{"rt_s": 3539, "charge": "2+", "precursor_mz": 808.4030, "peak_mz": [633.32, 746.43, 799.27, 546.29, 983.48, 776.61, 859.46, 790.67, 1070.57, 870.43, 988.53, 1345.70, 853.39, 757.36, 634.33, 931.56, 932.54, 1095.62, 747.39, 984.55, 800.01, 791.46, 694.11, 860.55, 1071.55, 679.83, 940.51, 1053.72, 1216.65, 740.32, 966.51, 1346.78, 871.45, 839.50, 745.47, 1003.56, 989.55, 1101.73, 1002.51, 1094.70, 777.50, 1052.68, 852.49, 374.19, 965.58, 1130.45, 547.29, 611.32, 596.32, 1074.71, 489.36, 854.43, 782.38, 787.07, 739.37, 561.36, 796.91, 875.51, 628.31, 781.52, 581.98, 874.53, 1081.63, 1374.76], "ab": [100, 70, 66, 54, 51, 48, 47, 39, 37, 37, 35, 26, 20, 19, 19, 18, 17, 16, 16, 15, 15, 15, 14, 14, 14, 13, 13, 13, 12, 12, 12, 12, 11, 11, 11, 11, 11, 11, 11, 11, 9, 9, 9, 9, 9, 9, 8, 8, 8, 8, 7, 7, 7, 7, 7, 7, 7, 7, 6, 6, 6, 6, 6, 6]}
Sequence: NGVEDLEIISGDQAR - confident
Formula: C66H110N20O27
Precursor error: +4.0 ppm
Precursor neutral mass: 1614.791 Da
Fragment ions: y3 at 374.19, y4 at 489.36, y5 at 546.29, y5 iso1 at 547.29, b6-NH3 at 611.32, b6 at 628.31, y6 at 633.32, y6 iso1 at 634.33, b7-H2O at 739.37, b7-NH3 at 740.32, y7 at 746.43, y7 iso1 at 747.39, b7 at 757.36, parent-H2O²⁺ at 799.27, b8-H2O at 852.49, b8-NH3 at 853.39, b8-NH3 iso1 at 854.43, y8 at 859.46, y8 iso1 at 860.55, b8 at 870.43, b8 iso1 at 871.45, b9-H2O at 965.58, b9-NH3 at 966.51, b9 at 983.48, b9 iso1 at 984.55, y9 at 988.53, y9 iso1 at 989.55, b10 at 1070.57, b10 iso1 at 1071.55, y10 at 1101.73, y11 at 1216.65, y12 at 1345.70, y12 iso1 at 1346.78

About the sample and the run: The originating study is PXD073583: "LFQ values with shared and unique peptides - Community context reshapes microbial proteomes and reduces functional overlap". Sample conditions: medium: YCFA medium. Digest: trypsin. Fragment ions were generated by CID. The fragment scans are low resolution (about ±0.5 m/z).